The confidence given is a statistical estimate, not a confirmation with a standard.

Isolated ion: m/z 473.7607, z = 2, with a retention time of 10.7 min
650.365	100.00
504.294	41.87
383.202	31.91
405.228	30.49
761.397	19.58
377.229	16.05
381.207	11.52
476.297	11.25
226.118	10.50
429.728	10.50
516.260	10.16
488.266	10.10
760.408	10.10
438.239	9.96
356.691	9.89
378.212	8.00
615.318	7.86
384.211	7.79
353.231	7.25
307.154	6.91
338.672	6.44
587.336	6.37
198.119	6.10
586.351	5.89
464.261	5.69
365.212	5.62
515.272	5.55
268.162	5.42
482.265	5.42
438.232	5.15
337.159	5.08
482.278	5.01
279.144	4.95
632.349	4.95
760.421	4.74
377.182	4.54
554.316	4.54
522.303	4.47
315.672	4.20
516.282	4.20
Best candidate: APQPAVHVQ [secure, 99%]
Molecular formula: C42H67N13O12
Calculated monoisotopic mass: 945.5032 Da
Bond coverage: 4 of 8
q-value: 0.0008
Observed mass: 945.507 Da
Residues the ladder does not order: P2-Q3, P4-A5, H7-Q9
Assigned peaks: 650.365 (y(6)+) | 504.294 (internal PAVHV) | 383.202 (y(3)+) | 405.228 (internal PAVH) | 761.397 (y(7)-NH3+) | 381.207 (y(7)-NH3++) | 226.118 (internal PQ) | 429.728 (y(8)-NH3++) | 438.239 (y(8)++) | 464.261 (y(4)-H2O+) | 482.278 (y(4)+) | 279.144 (b(3)-H2O+) | 377.182 (b(4)-NH3+)

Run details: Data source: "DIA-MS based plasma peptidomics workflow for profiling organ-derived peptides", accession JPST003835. Organism: Mus musculus. Sample conditions: material: pancreas; extract: endogenous peptide extract. Sample preparation did not include digestion with a protease. Spectra from timsTOF HT.